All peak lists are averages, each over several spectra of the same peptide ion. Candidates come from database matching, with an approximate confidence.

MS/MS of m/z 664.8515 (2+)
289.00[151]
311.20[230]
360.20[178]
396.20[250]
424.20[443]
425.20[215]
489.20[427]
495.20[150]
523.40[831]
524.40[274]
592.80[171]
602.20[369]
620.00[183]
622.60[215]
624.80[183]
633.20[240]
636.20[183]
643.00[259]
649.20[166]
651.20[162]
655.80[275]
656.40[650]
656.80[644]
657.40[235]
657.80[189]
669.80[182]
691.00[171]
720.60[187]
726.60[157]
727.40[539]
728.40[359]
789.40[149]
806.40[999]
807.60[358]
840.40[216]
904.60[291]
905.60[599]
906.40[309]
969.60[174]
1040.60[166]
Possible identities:
  Q(-17.03)QAIVGFLEANR (prob. 0.99)
Modified residues: cyclisation to pyroglutamate on Q1; Calculated mass: 1327.6884 Da; Intensity explained: 64%; Organism: Danio rerio; Order not fixed by the main ion series: Q1-A3, G6-F7, N11-R12
Peak labels:
y_7 806.40
b_5 523.40
prec-NH3++ 656.80
y_8 905.60
b_7 727.40
b_4 424.20
y_4 489.20
y_5 602.20
y_7 M+1 807.60
y_8 M+1 906.40
prec-H2O++ 655.80
b_5 M+1 524.40
a_4 396.20
b_3 311.20
b_8 840.40
y_3 360.20
b_9 969.60
b_10 1040.60
y_2 289.00
a_5 495.20
y_7-NH3 789.40

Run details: Sampled organism(s): Danio rerio. The data were collected using CID fragmentation. Fragment m/z values are accurate only to about 0.5.